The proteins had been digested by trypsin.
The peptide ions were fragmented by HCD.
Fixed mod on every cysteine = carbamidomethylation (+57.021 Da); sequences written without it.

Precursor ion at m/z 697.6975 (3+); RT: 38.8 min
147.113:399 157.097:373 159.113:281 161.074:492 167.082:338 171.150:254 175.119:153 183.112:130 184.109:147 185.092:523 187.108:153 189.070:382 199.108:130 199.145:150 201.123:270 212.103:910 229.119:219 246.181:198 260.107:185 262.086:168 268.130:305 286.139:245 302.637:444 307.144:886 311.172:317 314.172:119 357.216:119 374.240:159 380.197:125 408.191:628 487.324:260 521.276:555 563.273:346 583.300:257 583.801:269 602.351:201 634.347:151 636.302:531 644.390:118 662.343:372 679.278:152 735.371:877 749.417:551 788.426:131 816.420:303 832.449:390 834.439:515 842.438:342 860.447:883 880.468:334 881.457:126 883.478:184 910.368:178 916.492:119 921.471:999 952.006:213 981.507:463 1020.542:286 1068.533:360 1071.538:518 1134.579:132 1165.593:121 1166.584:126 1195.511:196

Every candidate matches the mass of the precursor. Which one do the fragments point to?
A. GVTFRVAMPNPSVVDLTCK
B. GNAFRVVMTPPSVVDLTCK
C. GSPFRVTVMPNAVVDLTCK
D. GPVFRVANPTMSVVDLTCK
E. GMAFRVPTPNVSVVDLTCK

The answer is E.

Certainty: high
Interpreted peaks: 921.47 = y8; 212.10 = internal PN; 307.14 = y2; 860.45 = b8; 735.37 = y6; 408.19 = y3; 521.28 = y4; 636.30 = y5; 1071.54 = b10; 834.44 = y7; 161.07 = a2; 147.11 = y1; 832.45 = a8; 189.07 = b2; 662.34 = b6; 563.27 = b5; 842.44 = b16^2; 311.17 = internal PNV; 816.42 = y7-18; 1020.54 = y9; 159.11 = internal VS-28; 201.12 = internal DL-28; 171.15 = internal VV-28; 229.12 = internal DL; 952.01 = y17^2; 260.11 = b3; 262.09 = internal TC; 187.11 = internal VS; 634.35 = a6; 199.15 = internal VV; 184.11 = internal PN-28; 1134.58 = y10; 199.11 = internal PT; 380.20 = b7^2; 314.17 = internal VVD; 916.49 = y16^2